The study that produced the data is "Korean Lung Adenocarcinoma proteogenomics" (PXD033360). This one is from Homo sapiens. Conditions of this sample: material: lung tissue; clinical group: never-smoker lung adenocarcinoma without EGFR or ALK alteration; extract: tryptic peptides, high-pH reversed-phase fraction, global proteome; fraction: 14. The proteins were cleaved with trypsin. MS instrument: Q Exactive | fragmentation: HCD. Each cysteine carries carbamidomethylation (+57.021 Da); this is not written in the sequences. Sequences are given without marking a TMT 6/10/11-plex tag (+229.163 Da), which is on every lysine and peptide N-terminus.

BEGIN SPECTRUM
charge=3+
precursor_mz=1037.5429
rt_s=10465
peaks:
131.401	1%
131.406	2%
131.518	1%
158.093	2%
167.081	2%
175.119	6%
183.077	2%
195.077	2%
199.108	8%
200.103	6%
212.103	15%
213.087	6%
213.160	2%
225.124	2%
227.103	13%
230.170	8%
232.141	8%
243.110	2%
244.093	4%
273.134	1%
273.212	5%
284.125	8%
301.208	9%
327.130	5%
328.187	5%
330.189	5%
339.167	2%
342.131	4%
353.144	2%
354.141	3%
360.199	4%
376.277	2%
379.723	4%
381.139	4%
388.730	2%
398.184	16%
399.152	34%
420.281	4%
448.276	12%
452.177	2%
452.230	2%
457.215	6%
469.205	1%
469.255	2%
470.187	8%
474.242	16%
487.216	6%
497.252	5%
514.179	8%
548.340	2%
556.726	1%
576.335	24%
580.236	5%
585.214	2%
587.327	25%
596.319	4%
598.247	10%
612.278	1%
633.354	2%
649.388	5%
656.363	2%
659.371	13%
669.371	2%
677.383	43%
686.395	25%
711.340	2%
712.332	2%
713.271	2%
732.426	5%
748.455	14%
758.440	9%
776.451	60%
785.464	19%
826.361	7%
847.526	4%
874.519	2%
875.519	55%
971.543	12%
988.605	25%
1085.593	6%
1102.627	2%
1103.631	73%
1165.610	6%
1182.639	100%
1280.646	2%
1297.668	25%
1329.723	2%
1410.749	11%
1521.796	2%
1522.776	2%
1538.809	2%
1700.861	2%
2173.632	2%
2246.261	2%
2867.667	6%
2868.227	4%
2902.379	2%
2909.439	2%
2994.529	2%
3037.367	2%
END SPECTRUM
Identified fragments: y1 175.12, y2 232.14, y3 360.20, y4 474.24, y5 587.33, y6 686.40, y7 785.46, y8 971.54, y9 1085.59, y10 1182.64, y11 1297.67, y12 1410.75, y13 1538.81, b1 301.21, b2 448.28, b3 576.34, b4 677.38, b5 776.45, b6 875.52, b7 988.61, b8 1103.63, b10 1329.72, b14 1700.86, y1-NH3 158.09, y4-NH3 457.22, y6-NH3 669.37, y10-NH3 1165.61, y11-NH3 1280.65, y13-NH3 1521.80, b4-H2O 659.37, b5-H2O 758.44, a1 273.21, a2 420.28, a3 548.34, a4 649.39, a5 748.46, a6 847.53, PE-CO internal 199.11, AQ internal 200.10, PN internal 212.10, DP internal 213.09, VL internal 213.16, PE internal 227.10, NQ internal 243.11, GDA internal 244.09, PEG internal 284.13, DPN internal 327.13, VLD internal 328.19, DPE internal 342.13, PNW internal 398.18, DPEG internal 399.15, PEGDA internal 470.19, PNWV internal 497.25, PNWVV internal 596.32, PEGDAQ internal 598.25, cleaved tag 230.17
Putative peptide: AFQTVVLDPEGDAQIDPNWVVLNQGR
Confidence in the match: almost certain
Formula: C136[13C]4H217N36[15N]O43; Calculated mass: 3109.6036 Da; Precursor error: +1.1 ppm; Matched intensity: 87%; Protein: Cartilage oligomeric matrix protein (COMP, P49747); Position in protein: 533-558; Measured neutral mass: 3109.607 Da